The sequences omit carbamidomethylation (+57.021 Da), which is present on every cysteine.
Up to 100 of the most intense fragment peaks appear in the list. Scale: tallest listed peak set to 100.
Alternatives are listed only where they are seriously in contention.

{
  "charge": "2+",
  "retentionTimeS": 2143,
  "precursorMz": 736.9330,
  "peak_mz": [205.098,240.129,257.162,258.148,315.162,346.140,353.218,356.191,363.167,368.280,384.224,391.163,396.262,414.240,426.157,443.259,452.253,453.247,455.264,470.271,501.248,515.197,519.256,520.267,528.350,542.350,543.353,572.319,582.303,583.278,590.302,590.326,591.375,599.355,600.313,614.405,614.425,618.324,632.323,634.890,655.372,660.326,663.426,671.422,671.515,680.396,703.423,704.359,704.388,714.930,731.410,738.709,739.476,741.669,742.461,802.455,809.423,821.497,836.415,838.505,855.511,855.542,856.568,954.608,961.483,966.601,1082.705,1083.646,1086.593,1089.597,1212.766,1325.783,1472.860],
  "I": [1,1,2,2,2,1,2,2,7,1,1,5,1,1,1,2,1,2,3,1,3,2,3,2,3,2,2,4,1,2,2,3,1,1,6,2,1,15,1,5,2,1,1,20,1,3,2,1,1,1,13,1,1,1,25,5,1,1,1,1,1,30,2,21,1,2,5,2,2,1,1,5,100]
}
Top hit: FGGEKVLAGNILVR
P(correct): 0.99
Modified residues: none
Theoretical neutral mass: 1471.8511 Da
Cleavages seen: 9 of 13
Taxon: Caulobacter vibrioides
Precursor neutral mass: 1471.851 Da
Labelled peaks: {"205.10": "b2", "257.16": "y2-NH3", "356.19": "int(LAGN)", "363.17": "a4", "391.16": "b4", "501.25": "b5-H2O", "519.26": "b5", "600.31": "b6-H2O", "614.41": "y5", "618.32": "b6", "634.89": "y12²⁺", "671.42": "y6", "731.41": "b7", "742.46": "y7", "802.46": "b8", "838.51": "y8-NH3", "855.54": "y8", "954.61": "y9", "1082.71": "y10", "1086.59": "b11", "1325.78": "y13", "1472.86": "p"}

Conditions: The sample was taken from Caulobacter vibrioides NA1000. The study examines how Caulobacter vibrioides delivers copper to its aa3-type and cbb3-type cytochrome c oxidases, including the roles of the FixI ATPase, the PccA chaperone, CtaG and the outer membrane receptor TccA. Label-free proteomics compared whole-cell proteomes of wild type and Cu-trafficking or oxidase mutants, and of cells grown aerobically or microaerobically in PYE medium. The sample: strain: NA1000; material: whole cells. The digesting enzyme was trypsin. The peptides were measured on timsTOF Pro.